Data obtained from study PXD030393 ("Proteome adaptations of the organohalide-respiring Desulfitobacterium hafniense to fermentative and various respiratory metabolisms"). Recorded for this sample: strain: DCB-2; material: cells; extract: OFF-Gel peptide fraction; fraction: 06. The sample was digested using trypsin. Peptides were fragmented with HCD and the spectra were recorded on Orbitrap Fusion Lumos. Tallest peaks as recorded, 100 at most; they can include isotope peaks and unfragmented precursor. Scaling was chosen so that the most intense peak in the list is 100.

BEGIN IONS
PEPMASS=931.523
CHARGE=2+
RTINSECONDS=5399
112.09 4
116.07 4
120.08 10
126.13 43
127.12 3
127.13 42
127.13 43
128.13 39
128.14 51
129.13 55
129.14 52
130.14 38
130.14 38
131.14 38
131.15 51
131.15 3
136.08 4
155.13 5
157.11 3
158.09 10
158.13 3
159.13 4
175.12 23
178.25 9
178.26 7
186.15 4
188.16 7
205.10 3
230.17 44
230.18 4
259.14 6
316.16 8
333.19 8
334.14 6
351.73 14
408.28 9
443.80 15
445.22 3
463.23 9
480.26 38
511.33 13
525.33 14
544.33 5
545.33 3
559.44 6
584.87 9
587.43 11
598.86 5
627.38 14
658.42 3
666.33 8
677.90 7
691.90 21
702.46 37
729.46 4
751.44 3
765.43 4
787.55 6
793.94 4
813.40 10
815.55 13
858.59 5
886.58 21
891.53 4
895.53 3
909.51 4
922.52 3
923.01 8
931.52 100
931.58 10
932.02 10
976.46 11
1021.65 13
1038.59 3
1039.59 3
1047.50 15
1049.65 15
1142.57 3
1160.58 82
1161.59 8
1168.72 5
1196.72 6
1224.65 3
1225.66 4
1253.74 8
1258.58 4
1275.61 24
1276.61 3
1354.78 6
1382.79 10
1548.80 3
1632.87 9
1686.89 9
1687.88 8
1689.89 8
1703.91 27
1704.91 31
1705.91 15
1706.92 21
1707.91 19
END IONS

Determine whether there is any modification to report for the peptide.
Yes, namely a TMT 6/10/11-plex tag on the N-terminus and a TMT 6/10/11-plex tag on K1.

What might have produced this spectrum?
(tmt)-K(tmt)DLAYFGEFGTR (99%)

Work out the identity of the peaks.
112.09 immonium R-NH3
120.08 immonium F
126.13 reporter
127.12 reporter
127.13 reporter
127.13 reporter
128.13 reporter
128.14 reporter
129.13 reporter
129.14 reporter
130.14 reporter
130.14 reporter
131.14 reporter
131.15 reporter
131.15 reporter
136.08 immonium Y
157.11 y1-H2O
158.09 y1-NH3
175.12 y1
205.10 int. FG
230.17 whole tag
259.14 y2-NH3
316.16 y3-NH3
333.19 y3
334.14 int. FGE
463.23 y4-NH3
480.26 y4
559.44 a1
587.43 b1
598.86 b6 2+
627.38 b7 2+
666.33 y6
691.90 b8 2+
702.46 b2
765.43 b9 2+
787.55 a3
793.94 b10 2+
813.40 y7
815.55 b3
858.59 a4
886.58 b4
922.52 parent-H2O 2+
923.01 parent-NH3 2+
931.52 parent 2+
932.02 parent 2+ isotope
976.46 y8
1021.65 a5
1047.50 y9
1049.65 b5
1142.57 y10-H2O
1160.58 y10
1161.59 y10 isotope
1168.72 a6
1196.72 b6
1253.74 b7
1258.58 y11-NH3
1275.61 y11
1276.61 y11 isotope
1354.78 a8
1382.79 b8

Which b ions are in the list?
b1, b2, b3, b4, b5, b6, b7, b8, b9 and b10.

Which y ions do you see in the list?
y1, y3, y4, y6, y7, y8, y9, y10 and y11.

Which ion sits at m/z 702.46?
The peak at m/z 702.46 is the ion b2, which here means the first 2 residues (KD), charge 1+.

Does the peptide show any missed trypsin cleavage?
Yes, 1: after K1.